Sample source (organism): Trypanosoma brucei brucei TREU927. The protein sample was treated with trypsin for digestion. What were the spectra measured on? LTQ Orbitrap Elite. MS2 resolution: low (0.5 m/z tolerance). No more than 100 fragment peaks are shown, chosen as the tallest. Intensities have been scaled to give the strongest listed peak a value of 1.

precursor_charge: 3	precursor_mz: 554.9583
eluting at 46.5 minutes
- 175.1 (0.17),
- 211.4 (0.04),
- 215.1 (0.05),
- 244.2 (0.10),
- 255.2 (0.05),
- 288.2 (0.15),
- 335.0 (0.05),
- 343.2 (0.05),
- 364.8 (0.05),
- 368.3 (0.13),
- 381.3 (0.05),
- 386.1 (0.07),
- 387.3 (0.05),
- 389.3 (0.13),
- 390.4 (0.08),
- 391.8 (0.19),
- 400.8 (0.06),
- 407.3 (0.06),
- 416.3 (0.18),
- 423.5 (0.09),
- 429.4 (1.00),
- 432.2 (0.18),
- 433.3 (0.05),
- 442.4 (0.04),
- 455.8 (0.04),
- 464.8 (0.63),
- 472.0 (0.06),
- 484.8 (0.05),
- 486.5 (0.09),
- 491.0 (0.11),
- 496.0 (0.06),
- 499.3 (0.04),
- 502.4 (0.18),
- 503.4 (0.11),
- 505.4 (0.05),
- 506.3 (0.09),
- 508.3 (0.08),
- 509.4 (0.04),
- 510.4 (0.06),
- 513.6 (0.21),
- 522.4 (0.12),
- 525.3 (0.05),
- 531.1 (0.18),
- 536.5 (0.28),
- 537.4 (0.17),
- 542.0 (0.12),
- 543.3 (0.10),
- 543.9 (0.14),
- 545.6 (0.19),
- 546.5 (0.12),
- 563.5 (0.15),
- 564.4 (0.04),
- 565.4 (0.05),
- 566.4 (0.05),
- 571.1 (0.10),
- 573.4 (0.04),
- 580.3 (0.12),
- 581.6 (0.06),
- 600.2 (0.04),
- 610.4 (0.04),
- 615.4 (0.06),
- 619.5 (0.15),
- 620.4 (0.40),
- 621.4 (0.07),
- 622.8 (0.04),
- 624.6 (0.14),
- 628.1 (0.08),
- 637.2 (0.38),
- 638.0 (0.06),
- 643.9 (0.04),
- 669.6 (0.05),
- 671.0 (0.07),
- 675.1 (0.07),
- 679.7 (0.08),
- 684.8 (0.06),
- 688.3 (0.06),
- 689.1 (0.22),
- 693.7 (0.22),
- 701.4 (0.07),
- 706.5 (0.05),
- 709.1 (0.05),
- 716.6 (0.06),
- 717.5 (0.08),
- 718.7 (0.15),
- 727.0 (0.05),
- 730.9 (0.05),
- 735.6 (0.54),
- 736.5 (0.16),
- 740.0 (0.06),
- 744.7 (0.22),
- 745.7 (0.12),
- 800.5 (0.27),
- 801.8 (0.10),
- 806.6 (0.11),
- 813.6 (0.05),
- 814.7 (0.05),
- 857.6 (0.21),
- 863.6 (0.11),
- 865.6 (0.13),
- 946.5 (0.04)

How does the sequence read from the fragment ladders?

Since the precursor at m/z 554.9583 has charge 3+, its neutral mass is 1661.853 Da.

y ions: C-terminus first, starting mass water plus a proton (19.018):
y1 175.1: +156.1 = R
y2 288.2: +113.1 = L/I
y3 416.3: +128.1 = K/Q
y4 563.5: +147.2 = F
y5 620.4: +56.9 = G
y6 735.6: +115.2 = D
y7 806.6: +71.0 = A
y8 863.6: +57.0 = G
From the last y ion to the intact peptide (MH+): 799.3 = a gap, not read here

Beginning at a proton (1.007), read the b ions from the N-terminus:
b ion 536.5: +535.5 = a gap, not read here
b ion 637.2: +100.7 = T
b ion 800.5: +163.3 = Y
b ion 857.6: +57.1 = G

Putting the steps together: {535.5}TYGADGF(K/Q)LR. This is not a full sequence. Any L could be I.

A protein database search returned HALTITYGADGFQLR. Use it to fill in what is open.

535.5 = HALTI (calculated 535.312)
The whole peptide comes to 1661.853 Da, against 1661.853 measured.

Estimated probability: 0.99
Assignments:
429.4  b8 2+
464.8  b9 2+
735.6  y6
620.4  y5
637.2  b6
536.5  b5
800.5  b7
857.6  b8
432.2  y8 2+
416.3  y3
175.1  y1
736.5  y6 isotope
563.5  y4
619.5  b6-H2O
288.2  y2
624.6  b12 2+
542.0  b11-H2O 2+
522.4  b10 2+
863.6  y8
806.6  y7
423.5  b4 or y8-H2O 2+
717.5  y6-H2O
621.4  y5 isotope
638.0  b6 isotope
400.8  b7 2+